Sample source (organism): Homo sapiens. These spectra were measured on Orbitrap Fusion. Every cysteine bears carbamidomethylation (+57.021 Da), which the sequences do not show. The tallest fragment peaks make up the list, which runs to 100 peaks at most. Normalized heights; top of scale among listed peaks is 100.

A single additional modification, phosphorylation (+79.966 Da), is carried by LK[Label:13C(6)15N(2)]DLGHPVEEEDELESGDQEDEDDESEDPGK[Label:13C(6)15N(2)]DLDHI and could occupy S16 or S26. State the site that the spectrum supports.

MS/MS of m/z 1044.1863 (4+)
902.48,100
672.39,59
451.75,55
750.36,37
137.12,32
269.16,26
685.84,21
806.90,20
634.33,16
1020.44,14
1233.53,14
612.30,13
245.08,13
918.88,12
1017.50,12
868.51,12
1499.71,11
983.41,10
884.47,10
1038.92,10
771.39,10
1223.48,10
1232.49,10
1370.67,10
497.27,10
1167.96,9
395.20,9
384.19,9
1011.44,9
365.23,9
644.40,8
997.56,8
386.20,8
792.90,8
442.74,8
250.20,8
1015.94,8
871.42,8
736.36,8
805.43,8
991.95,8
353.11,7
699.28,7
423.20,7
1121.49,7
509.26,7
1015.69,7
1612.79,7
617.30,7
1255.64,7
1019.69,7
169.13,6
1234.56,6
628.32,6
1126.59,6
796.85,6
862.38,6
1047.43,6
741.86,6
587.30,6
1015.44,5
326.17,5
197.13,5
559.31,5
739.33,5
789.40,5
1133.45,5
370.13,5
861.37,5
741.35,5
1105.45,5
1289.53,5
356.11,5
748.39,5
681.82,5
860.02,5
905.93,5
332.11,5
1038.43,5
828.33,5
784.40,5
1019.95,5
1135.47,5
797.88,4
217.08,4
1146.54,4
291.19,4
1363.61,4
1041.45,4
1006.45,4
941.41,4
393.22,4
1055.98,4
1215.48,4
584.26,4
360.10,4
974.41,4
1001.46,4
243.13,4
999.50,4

Modification at S16 explains y11 2+ at 617.30, y14 2+ at 796.85 and y16 2+ at 918.88; modification at S26 does not. The modification sits at S16, so the peptide is LK[Label:13C(6)15N(2)]DLGHPVEEEDELES[Phospho]GDQEDEDDESEDPGK[Label:13C(6)15N(2)]DLDHI.

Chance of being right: 99%
Peak annotations:
269.16 → y2
384.19 → y3
497.27 → y4
612.30 → y5
805.43 → y7
902.48 → y8
451.75 → y8 2+
1017.50 → y9
509.26 → y9 2+
1146.54 → y10
617.30 → y11 2+
681.82 → y12 2+
739.33 → y13 2+
796.85 → y14 2+
861.37 → y15 2+
918.88 → y16 2+
1047.43 → y18 2+
1133.45 → y20 2+
250.20 → b2
365.23 → b3
672.39 → b6
868.51 → b8
997.56 → b9
1126.59 → b10
1255.64 → b11
628.32 → b11 2+
1370.67 → b12
685.84 → b12 2+
1499.71 → b13
750.36 → b13 2+
1612.79 → b14
806.90 → b14 2+
871.42 → b15 2+
884.47 → y8-H2O
442.74 → y8-H2O 2+
999.50 → y9-H2O
1038.43 → y18-H2O 2+
1038.92 → y18-NH3 2+
1167.96 → y21-H3PO4 2+
1232.49 → y22-H3PO4 2+
741.35 → b13-H2O 2+
905.93 → b16-H3PO4 2+
1055.98 → b19-H3PO4 2+
644.40 → a6
1019.69 → precursor-H3PO4 4+
169.13 → internal-PV-CO
197.13 → internal-PV
217.08 → internal-ES
243.13 → internal-EL
245.08 → internal-ED
291.19 → internal-PGK[Label:13C(6)15N(2)]
326.17 → internal-PVE
332.11 → internal-DES
360.10 → internal-DED
423.20 → internal-DLGH
584.26 → internal-PVEEE
634.33 → internal-PGK[Label:13C(6)15N(2)]DLD
699.28 → internal-PVEEED
741.86 → b13-H2O 2+ isotope
1019.95 → precursor-H3PO4 4+ isotope